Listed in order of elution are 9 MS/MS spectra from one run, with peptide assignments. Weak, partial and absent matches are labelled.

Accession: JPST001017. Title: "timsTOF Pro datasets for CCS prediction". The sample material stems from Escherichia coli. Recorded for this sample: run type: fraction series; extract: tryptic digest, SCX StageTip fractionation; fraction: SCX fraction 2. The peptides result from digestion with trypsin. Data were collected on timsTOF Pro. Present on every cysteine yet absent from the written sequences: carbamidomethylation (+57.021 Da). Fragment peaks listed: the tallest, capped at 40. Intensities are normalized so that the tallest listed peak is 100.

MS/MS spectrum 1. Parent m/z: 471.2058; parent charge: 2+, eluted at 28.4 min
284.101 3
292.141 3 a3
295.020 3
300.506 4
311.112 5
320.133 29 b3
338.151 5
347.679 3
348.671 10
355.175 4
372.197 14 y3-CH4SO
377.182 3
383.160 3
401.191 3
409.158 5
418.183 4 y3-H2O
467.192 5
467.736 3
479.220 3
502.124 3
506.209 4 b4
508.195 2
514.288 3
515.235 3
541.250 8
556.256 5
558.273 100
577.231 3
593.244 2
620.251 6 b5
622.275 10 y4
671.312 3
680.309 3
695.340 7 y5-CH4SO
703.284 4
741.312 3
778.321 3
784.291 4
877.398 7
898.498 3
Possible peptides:
* [Gln->pyro-Glu]-QAHWNM[Oxidation]R: 0.95
Calculated monoisotopic mass: 940.3974 Da
Error: -0.3 ppm
Measured neutral mass: 940.397 Da

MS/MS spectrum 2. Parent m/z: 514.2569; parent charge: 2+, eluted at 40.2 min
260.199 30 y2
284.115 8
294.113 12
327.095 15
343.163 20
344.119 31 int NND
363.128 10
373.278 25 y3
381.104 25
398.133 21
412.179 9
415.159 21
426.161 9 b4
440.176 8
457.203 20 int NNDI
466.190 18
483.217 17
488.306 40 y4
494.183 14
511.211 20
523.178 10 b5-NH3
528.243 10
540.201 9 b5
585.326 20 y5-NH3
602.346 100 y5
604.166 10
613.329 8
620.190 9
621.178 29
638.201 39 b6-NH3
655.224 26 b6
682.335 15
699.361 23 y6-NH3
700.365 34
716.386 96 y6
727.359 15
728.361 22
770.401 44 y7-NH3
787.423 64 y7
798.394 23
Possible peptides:
* [Gln->pyro-Glu]-QEANNDILK: 0.99
Calculated monoisotopic mass: 1026.4982 Da
Error: +1.0 ppm
Measured neutral mass: 1026.499 Da

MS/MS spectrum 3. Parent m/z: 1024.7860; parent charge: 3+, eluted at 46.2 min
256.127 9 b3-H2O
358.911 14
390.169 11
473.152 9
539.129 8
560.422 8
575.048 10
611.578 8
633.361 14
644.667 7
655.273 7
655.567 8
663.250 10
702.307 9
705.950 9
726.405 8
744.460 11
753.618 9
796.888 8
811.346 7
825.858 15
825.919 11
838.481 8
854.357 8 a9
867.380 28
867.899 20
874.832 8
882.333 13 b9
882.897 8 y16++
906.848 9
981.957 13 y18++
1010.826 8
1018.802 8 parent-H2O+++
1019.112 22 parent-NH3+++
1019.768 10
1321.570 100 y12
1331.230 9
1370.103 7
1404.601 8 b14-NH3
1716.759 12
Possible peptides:
* ATTDSGM[Oxidation]TTNNPTLQTTPTDDQFTNNGGR: 0.60
Measured neutral mass: 3071.336 Da

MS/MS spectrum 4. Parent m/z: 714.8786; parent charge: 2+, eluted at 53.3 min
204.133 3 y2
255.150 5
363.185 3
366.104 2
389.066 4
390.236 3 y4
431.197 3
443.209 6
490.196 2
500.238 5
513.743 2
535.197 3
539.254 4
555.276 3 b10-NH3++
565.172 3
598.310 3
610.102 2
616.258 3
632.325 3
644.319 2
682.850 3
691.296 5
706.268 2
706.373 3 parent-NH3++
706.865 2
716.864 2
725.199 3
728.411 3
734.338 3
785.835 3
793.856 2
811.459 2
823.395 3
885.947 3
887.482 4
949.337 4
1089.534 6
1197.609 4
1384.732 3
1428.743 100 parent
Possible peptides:
* RFFITGTDTSVGK: 0.60
Measured neutral mass: 1427.743 Da

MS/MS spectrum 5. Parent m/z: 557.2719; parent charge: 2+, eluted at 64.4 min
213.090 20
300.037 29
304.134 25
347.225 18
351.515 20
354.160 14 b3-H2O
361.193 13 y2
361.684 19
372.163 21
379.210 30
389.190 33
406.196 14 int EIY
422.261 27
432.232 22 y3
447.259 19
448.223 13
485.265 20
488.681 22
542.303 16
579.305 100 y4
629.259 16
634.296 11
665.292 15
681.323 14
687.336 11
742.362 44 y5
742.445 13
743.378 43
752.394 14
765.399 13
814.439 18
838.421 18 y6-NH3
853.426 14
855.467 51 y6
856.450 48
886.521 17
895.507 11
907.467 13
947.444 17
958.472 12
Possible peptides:
* EEIYFAWR: 0.99
Calculated monoisotopic mass: 1112.5291 Da
Error: +0.1 ppm
Measured neutral mass: 1112.529 Da

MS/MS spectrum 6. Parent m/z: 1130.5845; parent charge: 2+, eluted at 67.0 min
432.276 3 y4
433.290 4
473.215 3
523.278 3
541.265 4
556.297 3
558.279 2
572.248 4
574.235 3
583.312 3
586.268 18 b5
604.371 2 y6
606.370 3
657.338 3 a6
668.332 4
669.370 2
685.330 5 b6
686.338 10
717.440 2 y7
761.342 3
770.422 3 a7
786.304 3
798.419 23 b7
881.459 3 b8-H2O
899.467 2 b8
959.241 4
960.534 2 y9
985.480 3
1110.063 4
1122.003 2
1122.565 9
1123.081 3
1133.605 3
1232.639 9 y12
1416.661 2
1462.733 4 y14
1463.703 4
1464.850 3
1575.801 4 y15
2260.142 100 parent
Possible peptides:
* IEDDIVITETGNENLTASVVK: 0.90
Calculated monoisotopic mass: 2259.1482 Da
Error: +2.8 ppm
Measured neutral mass: 2259.154 Da

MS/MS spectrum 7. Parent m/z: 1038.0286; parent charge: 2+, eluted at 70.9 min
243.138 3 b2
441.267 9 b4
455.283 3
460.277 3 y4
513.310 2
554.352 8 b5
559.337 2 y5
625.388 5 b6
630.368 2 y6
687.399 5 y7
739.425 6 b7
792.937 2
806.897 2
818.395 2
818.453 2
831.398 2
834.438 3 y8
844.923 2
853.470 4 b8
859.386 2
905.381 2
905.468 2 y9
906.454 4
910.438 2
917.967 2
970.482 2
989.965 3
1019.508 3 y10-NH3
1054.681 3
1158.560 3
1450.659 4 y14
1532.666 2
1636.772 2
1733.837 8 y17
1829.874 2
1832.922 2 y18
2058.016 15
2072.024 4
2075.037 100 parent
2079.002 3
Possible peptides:
* IEVVIANNDAMAM[Oxidation]GAVEALK: 0.95
Calculated monoisotopic mass: 2074.0439 Da
Error: -0.6 ppm
Measured neutral mass: 2074.043 Da

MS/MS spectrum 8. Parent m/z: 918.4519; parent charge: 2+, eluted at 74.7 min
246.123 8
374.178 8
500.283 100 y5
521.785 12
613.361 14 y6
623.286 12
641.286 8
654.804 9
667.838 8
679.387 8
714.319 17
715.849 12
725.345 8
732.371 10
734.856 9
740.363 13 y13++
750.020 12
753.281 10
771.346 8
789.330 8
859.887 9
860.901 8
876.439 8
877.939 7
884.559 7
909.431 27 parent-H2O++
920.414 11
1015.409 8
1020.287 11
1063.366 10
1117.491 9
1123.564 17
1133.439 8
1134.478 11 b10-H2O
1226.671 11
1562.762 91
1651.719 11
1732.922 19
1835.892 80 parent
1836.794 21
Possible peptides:
* EGGIFWM[Oxidation]DSLAIPANAK: 0.60
Measured neutral mass: 1834.889 Da

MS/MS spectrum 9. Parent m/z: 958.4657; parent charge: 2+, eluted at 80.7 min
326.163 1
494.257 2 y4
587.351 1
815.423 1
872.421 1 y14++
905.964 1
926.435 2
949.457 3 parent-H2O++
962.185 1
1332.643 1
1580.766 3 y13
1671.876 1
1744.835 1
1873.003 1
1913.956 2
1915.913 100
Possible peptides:
* ATYTQTHMDFIIEAFK: 0.60
Measured neutral mass: 1914.917 Da